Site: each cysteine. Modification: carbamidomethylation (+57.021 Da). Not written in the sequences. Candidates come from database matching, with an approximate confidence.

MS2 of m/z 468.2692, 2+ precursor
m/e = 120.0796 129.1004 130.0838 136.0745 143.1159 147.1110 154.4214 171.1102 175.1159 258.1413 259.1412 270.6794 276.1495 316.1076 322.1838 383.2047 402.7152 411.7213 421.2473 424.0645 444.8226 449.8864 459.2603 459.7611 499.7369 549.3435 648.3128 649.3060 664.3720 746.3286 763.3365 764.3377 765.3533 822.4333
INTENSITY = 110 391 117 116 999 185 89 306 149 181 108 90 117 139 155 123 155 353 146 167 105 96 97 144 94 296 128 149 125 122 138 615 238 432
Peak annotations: y1 +R 175.1159, y2 +F 322.1838, y3 +V 421.2473, y4 +K 549.3435, y5 +D 664.3720, y7 +GT 822.4333, y7++ 411.7213, b2 +IG 171.1102, b5++ +TDK 258.1413, y7-H2O++ 402.7152, a2 143.1159, prec-H2O++ 459.2603, F immonium 120.0796
Shortlist:
  IGTDKVFR | 99%
Mods: none
Species: Arabidopsis thaliana

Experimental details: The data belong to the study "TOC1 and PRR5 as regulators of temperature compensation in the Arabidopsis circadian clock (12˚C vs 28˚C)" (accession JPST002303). Material from Arabidopsis thaliana was analysed. The proteins underwent trypsin digestion. Measured on Orbitrap Exploris 480 (HCD).